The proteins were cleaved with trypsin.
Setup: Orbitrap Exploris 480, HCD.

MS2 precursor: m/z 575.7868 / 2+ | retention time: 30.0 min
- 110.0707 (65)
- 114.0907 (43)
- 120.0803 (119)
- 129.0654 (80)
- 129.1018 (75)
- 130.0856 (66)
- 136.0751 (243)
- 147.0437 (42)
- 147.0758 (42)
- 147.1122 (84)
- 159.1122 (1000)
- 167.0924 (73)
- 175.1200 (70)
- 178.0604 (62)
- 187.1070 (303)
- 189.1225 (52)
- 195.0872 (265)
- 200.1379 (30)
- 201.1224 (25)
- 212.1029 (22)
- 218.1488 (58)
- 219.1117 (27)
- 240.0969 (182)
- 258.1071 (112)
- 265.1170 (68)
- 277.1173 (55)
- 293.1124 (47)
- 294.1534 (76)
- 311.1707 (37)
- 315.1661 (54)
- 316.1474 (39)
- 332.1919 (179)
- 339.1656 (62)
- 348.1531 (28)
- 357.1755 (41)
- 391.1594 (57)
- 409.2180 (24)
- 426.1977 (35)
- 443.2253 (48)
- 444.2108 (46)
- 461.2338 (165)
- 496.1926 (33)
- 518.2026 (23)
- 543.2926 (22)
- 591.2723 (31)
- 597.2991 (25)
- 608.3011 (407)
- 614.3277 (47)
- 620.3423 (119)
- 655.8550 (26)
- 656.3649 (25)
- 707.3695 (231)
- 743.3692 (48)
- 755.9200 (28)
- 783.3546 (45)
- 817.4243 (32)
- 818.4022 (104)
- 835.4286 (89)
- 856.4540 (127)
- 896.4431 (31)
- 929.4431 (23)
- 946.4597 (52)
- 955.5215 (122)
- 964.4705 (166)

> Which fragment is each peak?
147.1122 = y1 +K, 218.1488 = y2 +A, 332.1919 = y3 +N, 461.2338 = y4 +E, 608.3011 = y5 +F, 707.3695 = y6 +V, 835.4286 = y7 +Q, 964.4705 = y8 +E, 187.1070 = b2 +SV, 316.1474 = b3 +E, 444.2108 = b4 +Q, 129.1018 = y1-H2O, 130.0856 = y1-NH3, 200.1379 = y2-H2O, 201.1224 = y2-NH3, 315.1661 = y3-NH3, 443.2253 = y4-H2O, 591.2723 = y5-NH3, 817.4243 = y7-H2O, 818.4022 = y7-NH3, 946.4597 = y8-H2O, 426.1977 = b4-H2O, 159.1122 = a2, 240.0969 = int. EQ-H2O, 258.1071 = int. EQ, 277.1173 = int. FE, 339.1656 = int. VEQ-H2O, 357.1755 = int. VEQ, 391.1594 = int. FEN, 120.0803 = Imm-F

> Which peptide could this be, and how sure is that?
SVEQVFENAK
Est. probability: 99%

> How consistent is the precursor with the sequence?
Expected m/z 575.7906; deviation -6.6 ppm.

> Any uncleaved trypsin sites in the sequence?
Missed cleavages: none.

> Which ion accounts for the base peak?
The signal at m/z 159.1122 is annotated a2: the first 2 residues (SV), charge 1+, minus CO.